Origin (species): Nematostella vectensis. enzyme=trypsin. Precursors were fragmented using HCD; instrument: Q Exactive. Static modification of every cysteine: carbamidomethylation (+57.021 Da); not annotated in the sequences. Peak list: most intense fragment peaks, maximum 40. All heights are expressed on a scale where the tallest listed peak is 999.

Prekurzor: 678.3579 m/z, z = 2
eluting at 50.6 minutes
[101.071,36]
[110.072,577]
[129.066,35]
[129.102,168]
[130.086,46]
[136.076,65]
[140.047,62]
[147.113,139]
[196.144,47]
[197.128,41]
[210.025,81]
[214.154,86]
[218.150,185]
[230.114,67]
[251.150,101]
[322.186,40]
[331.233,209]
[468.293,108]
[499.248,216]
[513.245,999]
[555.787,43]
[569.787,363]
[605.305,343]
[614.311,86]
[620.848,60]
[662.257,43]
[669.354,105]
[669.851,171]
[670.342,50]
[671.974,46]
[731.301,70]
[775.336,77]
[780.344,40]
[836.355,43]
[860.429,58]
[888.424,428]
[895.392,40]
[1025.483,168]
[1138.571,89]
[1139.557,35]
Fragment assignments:
* 147.113 = y(1) +K
* 218.150 = y(2) +A
* 331.233 = y(3) +L
* 468.293 = y(4) +H
* 662.257 = b(5)
* 775.336 = b(6) +L
* 888.424 = b(7) +I
* 1025.483 = b(8) +H
* 513.245 = b(8)(2+)
* 1138.571 = b(9) +L
* 569.787 = b(9)(2+)
* 605.305 = b(10)(2+) +A
* 129.102 = y(1)-18
* 130.086 = y(1)-17
* 860.429 = a(7)
* 669.354 = precursor-18(2+)
* 669.851 = precursor-17(2+)
* 251.150 = IH internal
* 322.186 = HLA internal
* 110.072 = Imm-H
Best hit: CSREELIHLAK
Est. probability: 0.99
Calculated monoisotopic mass: 1354.7027 Da
Error: -1.1 ppm
Share of listed intensity explained: 78%
Cleavages seen: 6 of 10
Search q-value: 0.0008
From protein: 14-3-3 domain-containing protein (NEMVEDRAFT_v1g165473, A7S252)
Protein positions: 9-19
Precursor neutral mass: 1354.701 Da
Order not shown by the fragments: C1-E5